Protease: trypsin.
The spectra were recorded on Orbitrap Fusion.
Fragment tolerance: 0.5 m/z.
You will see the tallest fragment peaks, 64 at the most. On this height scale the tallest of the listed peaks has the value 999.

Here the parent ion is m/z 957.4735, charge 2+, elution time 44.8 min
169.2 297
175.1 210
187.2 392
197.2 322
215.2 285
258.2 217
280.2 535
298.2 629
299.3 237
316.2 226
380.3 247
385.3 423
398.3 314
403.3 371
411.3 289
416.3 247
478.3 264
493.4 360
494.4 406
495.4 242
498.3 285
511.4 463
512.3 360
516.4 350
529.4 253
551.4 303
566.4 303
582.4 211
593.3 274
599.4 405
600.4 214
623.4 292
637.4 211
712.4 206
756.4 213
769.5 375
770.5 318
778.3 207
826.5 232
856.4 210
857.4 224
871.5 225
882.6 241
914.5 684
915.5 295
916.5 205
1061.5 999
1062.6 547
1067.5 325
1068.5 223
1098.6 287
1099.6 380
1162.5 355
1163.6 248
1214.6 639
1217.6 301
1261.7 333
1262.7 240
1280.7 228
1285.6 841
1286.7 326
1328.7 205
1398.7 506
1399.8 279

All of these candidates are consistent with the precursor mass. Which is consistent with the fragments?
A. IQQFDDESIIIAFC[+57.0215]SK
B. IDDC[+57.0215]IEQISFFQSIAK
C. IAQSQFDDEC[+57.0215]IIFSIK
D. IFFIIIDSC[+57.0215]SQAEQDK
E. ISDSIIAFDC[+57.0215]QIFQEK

Candidate E, ISDSIIAFDC[+57.0215]QIFQEK. Count of matched b and y ions: 0 for A, 0 for B, 1 for C, 1 for D and 10 for E.

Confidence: 0.99
Ion assignments: 258.2 y2-H2O, 298.2 b3-H2O, 316.2 b3, 385.3 b4-H2O, 403.3 b4, 498.3 b5-H2O, 516.4 b5, 551.4 y4, 756.4 y12²⁺, 857.4 y14²⁺, 1067.5 y8, 1068.5 y8 13C, 1214.6 y9, 1285.6 y10, 1286.7 y10 13C, 1398.7 y11, 1399.8 y11 13C